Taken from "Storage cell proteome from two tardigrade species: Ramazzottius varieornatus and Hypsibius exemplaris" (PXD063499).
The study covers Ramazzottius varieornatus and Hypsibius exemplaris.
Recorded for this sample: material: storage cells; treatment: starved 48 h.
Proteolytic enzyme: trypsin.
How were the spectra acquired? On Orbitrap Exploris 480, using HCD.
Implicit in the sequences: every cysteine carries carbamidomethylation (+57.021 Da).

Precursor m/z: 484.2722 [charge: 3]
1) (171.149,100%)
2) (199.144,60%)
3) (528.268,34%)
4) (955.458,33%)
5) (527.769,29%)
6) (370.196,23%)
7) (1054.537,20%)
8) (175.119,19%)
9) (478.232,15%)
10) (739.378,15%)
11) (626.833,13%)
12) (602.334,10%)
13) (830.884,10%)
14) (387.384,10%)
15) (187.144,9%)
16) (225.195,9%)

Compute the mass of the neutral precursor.
1449.795 Da, which is the difference m/z − 1.00728 multiplied by 3.

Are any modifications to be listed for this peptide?
No reportable modification.

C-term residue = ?
The residue is arginine (R).

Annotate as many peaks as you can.
175.119 (y1 +R), 602.334 (y5), 739.378 (y6 +H), 370.196 (y6²⁺), 955.458 (y8 +SE), 478.232 (y8²⁺), 1054.537 (y9 +V), 527.769 (y9²⁺), 626.833 (y11²⁺ +VV), 199.144 (b2 +VV), 171.149 (a2), 528.268 (y9²⁺ iso1)

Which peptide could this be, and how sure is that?
VVVVVSEHQDIAR
Reliability: confident, 99%

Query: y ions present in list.
y1, y5, y6, y8, y9 and y11.

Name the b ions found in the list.
b2.

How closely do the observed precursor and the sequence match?
Calculated m/z 484.2719 implies an error of +0.5 ppm.

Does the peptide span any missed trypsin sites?
Zero.